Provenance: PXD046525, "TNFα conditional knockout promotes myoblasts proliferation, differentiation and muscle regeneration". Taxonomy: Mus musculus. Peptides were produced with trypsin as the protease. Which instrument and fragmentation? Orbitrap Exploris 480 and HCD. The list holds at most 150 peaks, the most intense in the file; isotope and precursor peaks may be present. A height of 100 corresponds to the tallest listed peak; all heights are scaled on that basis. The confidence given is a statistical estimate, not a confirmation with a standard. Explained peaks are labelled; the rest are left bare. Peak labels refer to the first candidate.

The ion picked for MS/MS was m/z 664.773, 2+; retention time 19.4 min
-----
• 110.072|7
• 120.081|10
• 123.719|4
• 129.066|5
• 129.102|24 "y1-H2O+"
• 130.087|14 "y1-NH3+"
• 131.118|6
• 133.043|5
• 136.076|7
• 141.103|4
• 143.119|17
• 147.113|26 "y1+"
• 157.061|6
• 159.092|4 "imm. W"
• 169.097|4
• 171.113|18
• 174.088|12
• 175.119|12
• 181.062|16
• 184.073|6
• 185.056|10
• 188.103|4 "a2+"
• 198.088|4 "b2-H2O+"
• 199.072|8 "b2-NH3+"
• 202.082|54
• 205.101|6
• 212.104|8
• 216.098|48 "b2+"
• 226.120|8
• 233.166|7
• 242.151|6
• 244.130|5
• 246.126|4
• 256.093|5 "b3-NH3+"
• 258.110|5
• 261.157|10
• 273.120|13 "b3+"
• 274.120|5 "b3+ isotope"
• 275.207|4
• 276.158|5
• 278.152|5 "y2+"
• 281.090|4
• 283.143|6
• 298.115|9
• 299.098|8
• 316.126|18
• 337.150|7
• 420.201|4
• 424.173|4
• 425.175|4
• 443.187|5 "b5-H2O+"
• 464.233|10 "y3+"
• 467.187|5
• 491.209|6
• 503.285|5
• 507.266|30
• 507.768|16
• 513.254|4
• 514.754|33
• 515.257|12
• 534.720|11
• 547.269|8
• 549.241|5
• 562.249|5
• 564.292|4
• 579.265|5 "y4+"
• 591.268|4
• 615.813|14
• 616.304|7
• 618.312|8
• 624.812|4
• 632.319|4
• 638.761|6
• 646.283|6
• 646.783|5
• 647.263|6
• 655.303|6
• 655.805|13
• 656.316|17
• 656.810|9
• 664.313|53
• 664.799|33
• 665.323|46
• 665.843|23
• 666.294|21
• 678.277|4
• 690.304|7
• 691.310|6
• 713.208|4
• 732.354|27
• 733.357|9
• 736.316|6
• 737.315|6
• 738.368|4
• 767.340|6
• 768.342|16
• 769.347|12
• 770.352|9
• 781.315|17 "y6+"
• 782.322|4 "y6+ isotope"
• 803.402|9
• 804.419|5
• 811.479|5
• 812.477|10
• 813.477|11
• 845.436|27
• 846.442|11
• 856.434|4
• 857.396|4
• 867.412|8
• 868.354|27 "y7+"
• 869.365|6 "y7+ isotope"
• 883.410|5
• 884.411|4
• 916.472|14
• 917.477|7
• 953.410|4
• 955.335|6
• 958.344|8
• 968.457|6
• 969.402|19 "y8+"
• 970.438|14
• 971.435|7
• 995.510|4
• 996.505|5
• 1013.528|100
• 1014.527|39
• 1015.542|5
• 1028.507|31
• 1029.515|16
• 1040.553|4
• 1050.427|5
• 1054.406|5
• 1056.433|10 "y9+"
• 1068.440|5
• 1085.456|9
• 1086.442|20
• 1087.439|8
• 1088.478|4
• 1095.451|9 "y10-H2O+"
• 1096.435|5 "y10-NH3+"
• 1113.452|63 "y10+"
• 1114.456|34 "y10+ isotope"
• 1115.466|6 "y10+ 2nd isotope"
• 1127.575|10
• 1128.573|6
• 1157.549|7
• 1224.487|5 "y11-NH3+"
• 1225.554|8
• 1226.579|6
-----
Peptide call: SQGSTSN[Deamidated]SDWMK
Confidence: 0.85
Modified residues: deamidation on N7; Calculated mass: 1327.5350 Da; Intensity explained: 22%; Backbone bonds with an ion: 9 of 11; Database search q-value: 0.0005; Organism: Mus musculus; Residues the ladder does not order: S1-Q2, N7-S8